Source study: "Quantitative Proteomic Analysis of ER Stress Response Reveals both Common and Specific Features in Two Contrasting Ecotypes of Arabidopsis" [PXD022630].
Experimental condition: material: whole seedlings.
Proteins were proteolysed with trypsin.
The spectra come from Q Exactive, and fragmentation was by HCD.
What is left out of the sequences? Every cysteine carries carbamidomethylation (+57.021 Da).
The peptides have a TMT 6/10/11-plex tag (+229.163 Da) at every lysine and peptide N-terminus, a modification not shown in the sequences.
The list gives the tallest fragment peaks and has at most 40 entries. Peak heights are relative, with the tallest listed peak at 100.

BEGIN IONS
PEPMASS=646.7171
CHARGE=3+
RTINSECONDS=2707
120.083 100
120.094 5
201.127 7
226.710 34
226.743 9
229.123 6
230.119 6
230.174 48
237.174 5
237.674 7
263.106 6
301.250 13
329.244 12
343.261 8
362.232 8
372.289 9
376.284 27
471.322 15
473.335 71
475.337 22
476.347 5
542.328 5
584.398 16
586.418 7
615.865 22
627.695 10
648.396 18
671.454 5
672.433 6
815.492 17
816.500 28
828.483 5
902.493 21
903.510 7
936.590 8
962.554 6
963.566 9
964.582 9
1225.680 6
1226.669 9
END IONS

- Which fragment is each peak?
  120.083 -> Imm-F; 201.127 -> internal IS; 229.123 -> internal DL; 230.174 -> whole tag; 237.174 -> y2(2+); 263.106 -> internal FD; 343.261 -> b1; 376.284 -> y1; 471.322 -> b3; 473.335 -> y2; 584.398 -> b4; 671.454 -> b5; 815.492 -> b7; 962.554 -> b8

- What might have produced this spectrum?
  LAGISSGFFDLQPK, 0.98

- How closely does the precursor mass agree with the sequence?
  Expected m/z 646.7082; deviation +13.8 ppm.

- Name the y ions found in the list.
  y1 and y2.

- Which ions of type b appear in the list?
  b1, b3, b4, b5, b7 and b8.

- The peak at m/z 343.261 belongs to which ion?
  m/z 343.261 is labelled b1, which refers to the first residue (L), charge 1+.